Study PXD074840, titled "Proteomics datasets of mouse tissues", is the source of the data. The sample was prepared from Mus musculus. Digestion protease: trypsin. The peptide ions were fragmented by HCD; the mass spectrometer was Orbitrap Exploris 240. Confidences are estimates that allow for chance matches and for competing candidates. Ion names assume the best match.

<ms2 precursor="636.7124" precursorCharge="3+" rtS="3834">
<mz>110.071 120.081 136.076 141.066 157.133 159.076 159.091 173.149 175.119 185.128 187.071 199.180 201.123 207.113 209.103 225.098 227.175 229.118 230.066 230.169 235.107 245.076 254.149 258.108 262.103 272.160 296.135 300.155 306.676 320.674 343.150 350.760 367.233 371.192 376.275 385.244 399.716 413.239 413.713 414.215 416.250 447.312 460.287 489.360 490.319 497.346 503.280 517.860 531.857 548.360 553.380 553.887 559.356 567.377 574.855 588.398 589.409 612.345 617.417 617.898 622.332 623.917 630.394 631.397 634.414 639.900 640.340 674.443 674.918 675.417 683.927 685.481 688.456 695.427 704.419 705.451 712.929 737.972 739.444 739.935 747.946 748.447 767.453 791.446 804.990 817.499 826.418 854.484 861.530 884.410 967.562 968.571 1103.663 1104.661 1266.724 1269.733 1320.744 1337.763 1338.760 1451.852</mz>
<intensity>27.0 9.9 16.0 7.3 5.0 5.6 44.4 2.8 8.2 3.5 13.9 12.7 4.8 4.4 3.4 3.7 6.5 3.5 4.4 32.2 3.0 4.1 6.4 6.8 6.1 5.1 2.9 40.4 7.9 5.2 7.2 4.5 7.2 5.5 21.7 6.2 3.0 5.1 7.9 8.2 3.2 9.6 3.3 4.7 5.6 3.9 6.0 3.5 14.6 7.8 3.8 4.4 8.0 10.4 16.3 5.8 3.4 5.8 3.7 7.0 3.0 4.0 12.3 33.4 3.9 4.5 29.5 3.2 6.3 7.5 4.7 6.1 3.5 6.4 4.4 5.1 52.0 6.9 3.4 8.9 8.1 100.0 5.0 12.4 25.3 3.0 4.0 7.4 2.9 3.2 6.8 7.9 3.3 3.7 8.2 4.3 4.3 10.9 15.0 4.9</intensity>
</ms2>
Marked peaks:
136.076,Imm-Y
159.076,a2
187.071,b2
230.169,tag ion
245.076,y2-NH3
262.103,y2
272.160,a3
300.155,b3
385.244,a4
413.239,b4
574.855,y6(2+)
631.397,y7(2+)
634.414,int YLK(tmt)
704.419,y8-NH3(2+)
705.451,int AYLK(tmt)
712.929,y8(2+)
737.972,b9(2+)
739.444,y9-H2O(2+)
739.935,y9-NH3(2+)
748.447,y9(2+)
791.446,y5
804.990,y10(2+)
861.530,y11(2+)
Proposed sequence: ADLIAYLK(tmt)K(tmt)ATNE
Certainty: 0.99
Modifications: a TMT 6/10/11-plex tag on K8 and a TMT 6/10/11-plex tag on K9
Chemical formula: C81[13C]8H148N18[15N]2O25
Share of listed intensity explained: 43%
Protein match: Cytochrome c, somatic (Cycs, P62897)
Neutral mass: 1907.115 Da